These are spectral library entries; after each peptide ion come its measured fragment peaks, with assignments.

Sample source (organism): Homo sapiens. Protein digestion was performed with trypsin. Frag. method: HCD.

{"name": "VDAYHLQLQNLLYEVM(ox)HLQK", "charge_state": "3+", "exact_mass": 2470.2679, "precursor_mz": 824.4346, "mass_to_charge": [101.071, 110.072, 120.081, 129.103, 130.086, 136.076, 147.113, 187.108, 200.140, 215.103, 242.150, 243.109, 249.160, 251.150, 257.161, 258.145, 265.118, 275.171, 286.140, 293.113, 356.193, 379.209, 388.256, 470.748, 479.262, 525.315, 532.266, 534.777, 539.213, 558.267, 583.286, 586.262, 588.808, 591.799, 608.352, 615.265, 626.297, 648.341, 671.351, 672.350, 673.307, 676.276, 699.346, 707.420, 725.362, 728.337, 771.418, 789.361, 827.405, 836.464, 841.421, 853.421, 900.461, 917.419, 940.489, 969.479, 999.526, 1063.524, 1068.548, 1112.611, 1176.608, 1182.590, 1295.675, 1408.759], "rel": [14.6, 24.5, 6.6, 12.6, 8.4, 40.0, 15.8, 8.2, 13.1, 24.9, 18.8, 12.9, 7.6, 12.6, 7.5, 14.8, 6.7, 11.2, 17.3, 11.8, 13.2, 7.7, 11.1, 8.0, 12.0, 29.8, 17.7, 20.9, 11.3, 14.0, 14.7, 24.2, 8.9, 54.0, 16.0, 10.2, 7.7, 42.5, 6.8, 25.0, 7.0, 6.6, 34.3, 18.1, 12.5, 8.9, 31.1, 16.1, 56.7, 22.5, 8.9, 7.3, 41.2, 10.5, 45.5, 9.6, 63.7, 100.0, 32.7, 26.8, 37.7, 60.9, 31.6, 11.4], "assignment": ["immonium Q", "immonium H", "", "y1-H2O", "y1-NH3", "immonium Y", "y1", "a2", "", "b2", "int LQ", "int QN", "", "int HL", "y2-H2O", "a3", "int YE-CO", "y2", "b3", "int YE", "int LQN", "int HLQ", "y3", "b8(2+)", "", "y4", "y8(2+)", "b9(2+)", "int YEVM(ox)", "a5", "b10-NH3(2+)", "b5", "y9(2+)", "b10(2+)", "y5-CH4SO", "", "", "b11(2+)", "a6", "y5", "", "", "b6", "y6-CH4SO", "", "", "y6", "", "b7", "y7-CH4SO", "", "", "y7", "", "b8", "", "y8-CH4SO", "y8", "b9", "y9-CH4SO", "y9", "b10", "b11", "b12"]}
P(correct): 99%

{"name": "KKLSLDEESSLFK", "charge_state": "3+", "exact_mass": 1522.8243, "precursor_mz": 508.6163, "mass_to_charge": [110.072, 120.081, 129.102, 130.086, 143.118, 147.113, 171.113, 173.129, 181.061, 197.165, 199.071, 201.124, 217.082, 229.118, 240.171, 241.083, 245.077, 252.171, 254.186, 257.196, 259.092, 262.698, 263.191, 270.145, 271.706, 276.170, 288.156, 294.181, 308.233, 311.699, 320.706, 334.703, 343.216, 357.212, 370.281, 397.137, 399.187, 407.267, 422.277, 435.226, 440.288, 454.228, 457.313, 459.199, 485.309, 494.297, 537.302, 540.258, 555.316, 557.329, 558.264, 570.397, 572.340, 581.329, 685.433, 692.365, 698.293, 710.371, 803.395, 814.465, 821.402, 839.414, 845.366, 954.443], "rel": [11.1, 42.1, 55.3, 27.2, 24.9, 38.0, 8.6, 45.3, 6.7, 11.6, 7.2, 25.0, 16.0, 6.8, 6.6, 12.9, 18.3, 5.8, 11.3, 6.0, 8.5, 6.6, 29.9, 20.1, 14.6, 13.6, 11.4, 85.6, 7.1, 11.3, 8.5, 13.7, 7.7, 7.9, 6.5, 7.5, 7.2, 21.7, 7.7, 5.8, 6.2, 8.9, 8.5, 9.2, 7.5, 37.7, 6.6, 9.0, 10.8, 9.1, 14.3, 11.0, 6.2, 100.0, 11.2, 19.9, 11.8, 55.3, 5.8, 7.2, 19.2, 30.2, 15.6, 17.5], "assignment": ["", "immonium F", "b2(2+)", "y1-NH3", "", "y1", "", "int LS-CO", "", "", "int ES-H2O", "int LS", "int ES", "int LD", "b2-NH3", "int EE-H2O", "int DE", "", "", "b2", "int EE", "", "", "int SSL-H2O", "", "y2-H2O", "int SSL", "y2", "", "", "", "b6-NH3(2+)", "b6(2+)", "", "b3", "", "", "y3", "", "int SSLF", "b4-NH3", "", "b4", "", "", "y4", "", "", "", "", "", "b5", "", "y5", "", "y6-H2O", "", "y6", "", "b7", "y7-H2O", "y7", "", "y8"]}
P(correct): 99%